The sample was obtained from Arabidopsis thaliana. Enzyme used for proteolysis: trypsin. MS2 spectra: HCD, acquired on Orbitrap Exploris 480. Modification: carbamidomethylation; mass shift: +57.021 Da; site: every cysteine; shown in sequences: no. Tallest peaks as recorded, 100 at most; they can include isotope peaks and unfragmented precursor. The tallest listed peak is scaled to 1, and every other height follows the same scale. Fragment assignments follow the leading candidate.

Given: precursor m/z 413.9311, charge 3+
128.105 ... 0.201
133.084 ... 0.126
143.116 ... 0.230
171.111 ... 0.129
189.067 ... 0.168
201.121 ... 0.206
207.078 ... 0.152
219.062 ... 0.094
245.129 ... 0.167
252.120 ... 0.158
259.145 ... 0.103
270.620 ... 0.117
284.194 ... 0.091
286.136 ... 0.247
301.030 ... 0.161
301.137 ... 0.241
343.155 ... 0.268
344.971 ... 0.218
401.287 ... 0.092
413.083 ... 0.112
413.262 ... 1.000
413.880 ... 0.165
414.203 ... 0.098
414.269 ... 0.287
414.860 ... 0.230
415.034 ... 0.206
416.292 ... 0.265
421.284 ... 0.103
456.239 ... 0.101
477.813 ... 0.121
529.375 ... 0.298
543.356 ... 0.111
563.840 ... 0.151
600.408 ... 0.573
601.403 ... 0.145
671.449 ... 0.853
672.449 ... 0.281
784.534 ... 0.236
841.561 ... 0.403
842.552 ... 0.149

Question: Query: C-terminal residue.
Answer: K, lysine.

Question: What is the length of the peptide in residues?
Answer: Peptide length = 12 residues.

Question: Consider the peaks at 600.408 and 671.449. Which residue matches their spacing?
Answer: A difference of 71.041 is observed; it matches alanine (A), residue mass 71.037.

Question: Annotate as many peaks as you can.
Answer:
416.29	y(3)+ +LRK
529.38	y(4)+ +I
600.41	y(5)+ +A
671.45	y(6)+ +A
784.53	y(7)+ +L
841.56	y(8)+ +G
421.28	y(8)++
477.81	y(9)++ +L
563.84	y(11)++ +GD
171.11	b(2)+ +IG
286.14	b(3)+ +D
456.24	b(5)+ +LG
143.12	a(2)+
284.19	int(LGL)
343.16	int(GDLG)
672.45	y(6)+ iso1

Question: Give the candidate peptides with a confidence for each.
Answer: IGDLGLAAILRK [99%]